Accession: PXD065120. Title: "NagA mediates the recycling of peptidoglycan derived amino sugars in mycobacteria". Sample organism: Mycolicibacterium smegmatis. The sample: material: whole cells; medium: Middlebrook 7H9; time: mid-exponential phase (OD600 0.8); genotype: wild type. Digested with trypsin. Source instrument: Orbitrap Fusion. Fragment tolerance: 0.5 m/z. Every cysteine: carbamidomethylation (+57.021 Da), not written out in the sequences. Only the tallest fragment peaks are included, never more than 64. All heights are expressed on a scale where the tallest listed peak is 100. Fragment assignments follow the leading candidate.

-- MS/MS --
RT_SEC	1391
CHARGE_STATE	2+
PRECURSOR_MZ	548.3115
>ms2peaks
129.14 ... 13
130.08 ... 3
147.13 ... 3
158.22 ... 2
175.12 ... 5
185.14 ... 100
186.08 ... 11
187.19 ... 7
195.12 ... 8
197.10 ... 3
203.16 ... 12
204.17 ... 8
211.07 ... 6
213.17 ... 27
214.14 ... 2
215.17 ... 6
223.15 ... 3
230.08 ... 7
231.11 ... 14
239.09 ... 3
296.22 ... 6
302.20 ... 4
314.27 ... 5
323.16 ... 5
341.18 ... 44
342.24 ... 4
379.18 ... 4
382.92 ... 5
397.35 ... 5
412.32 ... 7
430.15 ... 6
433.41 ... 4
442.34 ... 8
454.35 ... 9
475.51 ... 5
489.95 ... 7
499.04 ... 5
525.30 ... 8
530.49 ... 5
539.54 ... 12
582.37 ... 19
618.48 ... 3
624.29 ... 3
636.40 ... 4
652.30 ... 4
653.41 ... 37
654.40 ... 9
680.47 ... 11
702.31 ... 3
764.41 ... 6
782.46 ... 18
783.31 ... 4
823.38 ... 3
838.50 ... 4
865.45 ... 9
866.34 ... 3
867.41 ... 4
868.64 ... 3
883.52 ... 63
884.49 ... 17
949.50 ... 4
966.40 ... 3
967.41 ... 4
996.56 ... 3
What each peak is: {"147.13": "y1 +K", "204.17": "y2 +G", "341.18": "y3 +H", "454.35": "y4 +I", "525.30": "y5 +A", "582.37": "y6 +G", "653.41": "y7 +A", "782.46": "y8 +E", "883.52": "y9 +T", "442.34": "y9(2+)", "996.56": "y10 +I", "213.17": "b2 +VI", "314.27": "b3 +T", "949.50": "b10", "129.14": "y1-H2O", "323.16": "y3-H2O", "636.40": "y7-NH3", "764.41": "y8-H2O", "865.45": "y9-H2O", "195.12": "b2-H2O", "296.22": "b3-H2O", "624.29": "b7-H2O", "185.14": "a2", "539.54": "precursor-H2O(2+)", "654.40": "y7 M+1", "783.31": "y8 M+1", "866.34": "y9-H2O M+1", "884.49": "y9 M+1"}
Candidate sequences: {"VITEAGAIHGK": "very strong"}
Formula: C48H82N14O15; Mass error: +0.0 ppm; Matched intensity: 71%; Bond coverage: 10 of 10; From protein: Peptide chain release factor 3 (prfC, I7F834); Location: 63-73; Protein's organism: Mycolicibacterium smegmatis; Precursor neutral mass: 1094.608 Da